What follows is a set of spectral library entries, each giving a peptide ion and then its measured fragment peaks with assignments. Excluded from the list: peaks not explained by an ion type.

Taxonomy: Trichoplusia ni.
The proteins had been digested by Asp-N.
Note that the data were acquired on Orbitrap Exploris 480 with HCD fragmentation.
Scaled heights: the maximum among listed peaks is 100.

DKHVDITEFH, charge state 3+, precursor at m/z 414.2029
120.081 18 immonium F
156.077 100 y1
203.103 4 int(TE-CO)
209.140 6 int(HV-CO)
226.119 4 b2-H2O
231.097 5 int(TE)
237.135 4 int(HV)
244.130 7 b2
285.135 8 y2-H2O
298.145 37 b5++
303.145 34 y2
352.162 11 int(HVD)
363.178 21 b3-H2O
381.189 11 b3
432.189 9 y3
480.258 11 b4
533.237 27 y4
595.285 27 b5
646.320 6 y5
761.346 5 y6
Match confidence: 0.99

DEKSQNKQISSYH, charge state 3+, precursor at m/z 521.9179
156.077 100 y1
217.082 34 a2
319.140 19 y2
493.204 23 y4
516.242 17 precursor-NH3+++
596.291 19 y10++
606.291 26 y5
717.318 16 y6-NH3
Match confidence: 0.99